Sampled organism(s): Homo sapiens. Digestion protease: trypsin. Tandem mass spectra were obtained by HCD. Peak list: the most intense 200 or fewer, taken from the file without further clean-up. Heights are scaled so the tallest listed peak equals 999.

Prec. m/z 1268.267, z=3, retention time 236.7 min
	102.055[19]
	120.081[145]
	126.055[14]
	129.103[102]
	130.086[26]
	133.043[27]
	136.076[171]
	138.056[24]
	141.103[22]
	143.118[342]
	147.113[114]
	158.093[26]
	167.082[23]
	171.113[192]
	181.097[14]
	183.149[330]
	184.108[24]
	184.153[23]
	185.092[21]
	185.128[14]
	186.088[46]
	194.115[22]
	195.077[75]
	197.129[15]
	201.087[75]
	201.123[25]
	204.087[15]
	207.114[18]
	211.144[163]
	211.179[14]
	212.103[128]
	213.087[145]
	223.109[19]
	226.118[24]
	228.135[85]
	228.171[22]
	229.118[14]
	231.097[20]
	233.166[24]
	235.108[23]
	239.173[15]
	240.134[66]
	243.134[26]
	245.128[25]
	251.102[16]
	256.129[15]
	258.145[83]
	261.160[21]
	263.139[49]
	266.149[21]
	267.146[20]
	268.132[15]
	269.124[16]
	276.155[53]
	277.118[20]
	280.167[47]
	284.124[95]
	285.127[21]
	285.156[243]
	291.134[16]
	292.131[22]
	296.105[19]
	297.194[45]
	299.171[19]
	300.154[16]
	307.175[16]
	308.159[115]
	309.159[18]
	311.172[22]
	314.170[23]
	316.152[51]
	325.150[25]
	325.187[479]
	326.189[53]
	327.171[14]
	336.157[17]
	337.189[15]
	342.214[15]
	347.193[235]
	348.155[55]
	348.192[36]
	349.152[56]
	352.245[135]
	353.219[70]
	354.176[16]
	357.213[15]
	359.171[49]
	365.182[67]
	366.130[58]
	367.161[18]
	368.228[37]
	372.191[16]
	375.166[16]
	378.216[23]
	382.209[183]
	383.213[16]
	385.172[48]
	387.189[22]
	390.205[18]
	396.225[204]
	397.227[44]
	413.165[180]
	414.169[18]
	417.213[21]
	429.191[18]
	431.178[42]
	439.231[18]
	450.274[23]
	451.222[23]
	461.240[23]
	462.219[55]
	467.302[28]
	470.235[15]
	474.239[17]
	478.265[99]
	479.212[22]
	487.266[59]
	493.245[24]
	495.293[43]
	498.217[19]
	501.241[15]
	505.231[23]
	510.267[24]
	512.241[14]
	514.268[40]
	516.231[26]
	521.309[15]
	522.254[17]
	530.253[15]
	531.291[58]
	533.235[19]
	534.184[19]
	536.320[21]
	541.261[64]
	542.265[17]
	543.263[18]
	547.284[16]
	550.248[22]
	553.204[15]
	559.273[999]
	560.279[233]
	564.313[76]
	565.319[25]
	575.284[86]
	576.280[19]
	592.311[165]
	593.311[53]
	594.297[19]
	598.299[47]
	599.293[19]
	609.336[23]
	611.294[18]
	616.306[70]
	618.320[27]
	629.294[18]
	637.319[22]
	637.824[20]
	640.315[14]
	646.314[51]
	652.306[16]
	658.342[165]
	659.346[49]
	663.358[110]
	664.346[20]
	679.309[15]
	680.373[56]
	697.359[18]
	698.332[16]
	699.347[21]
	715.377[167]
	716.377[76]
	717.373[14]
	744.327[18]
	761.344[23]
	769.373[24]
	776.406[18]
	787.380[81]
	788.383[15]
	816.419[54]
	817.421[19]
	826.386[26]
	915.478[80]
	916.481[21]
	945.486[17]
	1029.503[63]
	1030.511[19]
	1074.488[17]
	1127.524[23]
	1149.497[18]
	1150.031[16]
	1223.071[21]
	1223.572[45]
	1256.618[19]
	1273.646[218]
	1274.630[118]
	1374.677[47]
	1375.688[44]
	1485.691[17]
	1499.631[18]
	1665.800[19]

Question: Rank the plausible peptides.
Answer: GLNPLNAYSDLAEFLETEC(+57.02)YQTPFNKEVPDAEK, probability 99%

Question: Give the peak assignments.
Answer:
imm. E: 102.06
imm. F: 120.08
y1-H2O: 129.10
y1-NH3: 130.09
imm. C(cam): 133.04
imm. Y: 136.08
a2: 143.12
y1: 147.11
int. NA-CO: 158.09
b2: 171.11
int. PL-CO: 183.15
int. NP-CO: 184.11
int. PL-CO 13C: 184.15
int. PD-CO: 185.09
int. LA: 185.13
int. NA: 186.09
int. VP: 197.13
int. AE: 201.09
int. DL-CO: 201.12
int. AY-CO: 207.11
int. PL: 211.14
int. NP: 212.10
int. PD: 213.09
int. YS-CO: 223.11
int. LN: 228.14
int. DL: 229.12
int. ET: 231.10
int. FL-CO: 233.17
int. AY: 235.11
int. LE: 243.13
int. PF: 245.13
int. YS: 251.10
y2-H2O: 258.15
int. FL: 261.16
b3-H2O: 267.15
b3-NH3: 268.13
y2: 276.16
int. EF: 277.12
int. PDA: 284.12
int. PDA 13C: 285.13
b3: 285.16
int. YQ: 292.13
int. LNA: 299.17
int. DLA: 300.15
int. LAE: 314.17
int. SDL: 316.15
int. LNP: 325.19
int. LNP 13C: 326.19
y3: 347.19
int. AEF: 348.16
int. NAY: 349.15
int. NKE-H2O: 354.18
int. KEV: 357.21
int. PFN: 359.17
b4-NH3: 365.18
int. YSD: 366.13
int. NKE: 372.19
b4: 382.21
b4 13C: 383.21
int. SDLA: 387.19
int. EFL: 390.21
int. PLNA: 396.23
int. PLNA 13C: 397.23
int. PDAE: 413.17
int. PDAE 13C: 414.17
int. NPLN: 439.23
int. LAEF: 461.24
y4: 462.22
int. QTPF: 474.24
b5-NH3: 478.27
int. YSDL: 479.21
int. PFNK: 487.27
b5: 495.29
y5-H2O: 541.26
y5-H2O 13C: 542.27
int. C(+57.02)YQT: 553.20
y5: 559.27
y5 13C: 560.28
b6-NH3: 592.31
b6-NH3 13C: 593.31
b6: 609.34
int. PFNKE: 616.31
y11²⁺: 637.32
y11²⁺ 13C: 637.82
y6: 658.34
y6 13C: 659.35
b7: 680.37
int. PFNKEV: 715.38
int. PFNKEV 13C: 716.38
y7-H2O: 769.37
y7: 787.38
y7 13C: 788.38
y8: 915.48
y8 13C: 916.48
y20²⁺: 1223.07
y20²⁺ 13C: 1223.57
y11-NH3: 1256.62
y11: 1273.65
y14: 1665.80

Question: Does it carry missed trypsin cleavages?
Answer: The peptide has 1, after K26.